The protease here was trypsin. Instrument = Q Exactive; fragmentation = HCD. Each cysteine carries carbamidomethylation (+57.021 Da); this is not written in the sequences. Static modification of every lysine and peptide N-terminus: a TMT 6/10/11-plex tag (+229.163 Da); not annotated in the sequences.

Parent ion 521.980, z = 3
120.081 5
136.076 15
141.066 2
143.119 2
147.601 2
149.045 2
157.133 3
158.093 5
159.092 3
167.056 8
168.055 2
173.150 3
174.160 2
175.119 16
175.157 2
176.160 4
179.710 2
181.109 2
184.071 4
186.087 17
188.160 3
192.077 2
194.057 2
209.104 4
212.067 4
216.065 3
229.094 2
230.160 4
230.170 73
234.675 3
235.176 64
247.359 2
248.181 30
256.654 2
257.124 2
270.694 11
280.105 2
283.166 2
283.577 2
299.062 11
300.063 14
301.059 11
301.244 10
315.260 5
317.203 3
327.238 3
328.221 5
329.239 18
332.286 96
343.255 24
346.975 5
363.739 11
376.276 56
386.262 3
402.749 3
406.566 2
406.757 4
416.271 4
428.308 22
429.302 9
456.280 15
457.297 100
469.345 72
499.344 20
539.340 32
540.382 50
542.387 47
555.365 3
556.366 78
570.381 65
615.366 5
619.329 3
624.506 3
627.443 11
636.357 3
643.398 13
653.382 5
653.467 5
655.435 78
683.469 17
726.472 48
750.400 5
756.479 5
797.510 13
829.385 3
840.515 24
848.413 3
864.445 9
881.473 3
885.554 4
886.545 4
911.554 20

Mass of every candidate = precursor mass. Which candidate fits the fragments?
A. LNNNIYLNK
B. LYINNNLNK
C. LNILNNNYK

It's C: LNILNNNYK. The counts of b and y ions that match are 3 for A, 2 for B and 10 for C.

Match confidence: confident
Labelled peaks: 457.297 b2; 230.170 tag ion; 570.381 b3; 376.276 y1; 542.387 a3; 539.340 y2; 343.255 b1; 911.554 b6; 683.469 b4; 136.076 immonium Y; 797.510 b5; 429.302 a2; 864.445 y5-NH3; 653.382 y3; 750.400 y4-NH3; 315.260 a1; 881.473 y5; 636.357 y3-NH3